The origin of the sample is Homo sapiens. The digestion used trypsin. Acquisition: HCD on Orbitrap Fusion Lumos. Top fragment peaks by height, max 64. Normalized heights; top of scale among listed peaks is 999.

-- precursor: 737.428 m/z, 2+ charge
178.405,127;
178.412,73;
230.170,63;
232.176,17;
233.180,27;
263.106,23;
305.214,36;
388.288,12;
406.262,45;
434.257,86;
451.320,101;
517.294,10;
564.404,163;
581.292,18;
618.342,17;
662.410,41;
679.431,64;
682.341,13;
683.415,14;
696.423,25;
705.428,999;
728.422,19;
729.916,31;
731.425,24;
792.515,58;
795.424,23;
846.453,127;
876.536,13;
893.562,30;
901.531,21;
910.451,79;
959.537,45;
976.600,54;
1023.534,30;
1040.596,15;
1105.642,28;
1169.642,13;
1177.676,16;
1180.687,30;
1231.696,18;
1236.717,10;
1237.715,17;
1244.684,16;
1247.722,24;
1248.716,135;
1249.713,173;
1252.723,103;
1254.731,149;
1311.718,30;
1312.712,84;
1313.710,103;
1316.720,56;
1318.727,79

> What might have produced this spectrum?
[+304.2071]-EM[+15.9949]TLDLK[+304.2071]
Confidence: firm, 99%

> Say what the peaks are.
[(305.21, "whole tag"), (406.26, "a1"), (434.26, "b1"), (451.32, "y1"), (517.29, "b2-CH4SO"), (564.40, "y2"), (581.29, "b2"), (618.34, "b3-CH4SO"), (662.41, "y3-NH3"), (679.43, "y3"), (682.34, "b3"), (705.43, "prec-CH4SO++"), (728.42, "prec-H2O++"), (731.43, "b4-CH4SO"), (792.52, "y4"), (795.42, "b4"), (846.45, "b5-CH4SO"), (876.54, "y5-NH3"), (893.56, "y5"), (910.45, "b5"), (959.54, "b6-CH4SO"), (976.60, "y6-CH4SO"), (1023.53, "b6"), (1040.60, "y6")]